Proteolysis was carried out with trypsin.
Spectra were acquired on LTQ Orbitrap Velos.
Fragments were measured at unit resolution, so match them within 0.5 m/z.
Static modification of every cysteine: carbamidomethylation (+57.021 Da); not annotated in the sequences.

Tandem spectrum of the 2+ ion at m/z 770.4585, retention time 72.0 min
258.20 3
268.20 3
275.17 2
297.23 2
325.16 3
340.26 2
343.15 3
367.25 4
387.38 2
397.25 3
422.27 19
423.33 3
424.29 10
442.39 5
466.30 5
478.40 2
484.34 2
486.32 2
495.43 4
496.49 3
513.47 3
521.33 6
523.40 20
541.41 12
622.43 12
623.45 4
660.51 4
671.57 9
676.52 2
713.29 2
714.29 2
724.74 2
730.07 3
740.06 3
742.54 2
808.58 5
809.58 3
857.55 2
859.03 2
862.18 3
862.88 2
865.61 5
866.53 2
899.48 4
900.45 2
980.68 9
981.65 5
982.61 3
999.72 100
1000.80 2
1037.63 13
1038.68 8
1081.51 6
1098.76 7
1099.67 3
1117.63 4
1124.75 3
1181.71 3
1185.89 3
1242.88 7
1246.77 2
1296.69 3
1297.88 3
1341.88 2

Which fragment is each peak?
[(387.38, "y3 +LVR"), (660.51, "y6 +SSV"), (999.72, "y9 +PLE"), (1098.76, "y10 +V"), (1185.89, "y11 +S"), (1242.88, "y12 +G"), (1341.88, "y13 +V"), (671.57, "y13++"), (442.39, "b5"), (541.41, "b6 +V"), (424.29, "b5-H2O"), (523.40, "b6-H2O"), (1037.63, "b11-NH3"), (513.47, "a6"), (1000.80, "y9 isotope"), (1038.68, "b11-NH3 isotope"), (1099.67, "y10 isotope")]

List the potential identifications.
VVVGSVPLESSVLVR
Confidence: 0.99

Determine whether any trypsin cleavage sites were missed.
There are none.

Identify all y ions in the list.
y3, y6, y9, y10, y11, y12 and y13.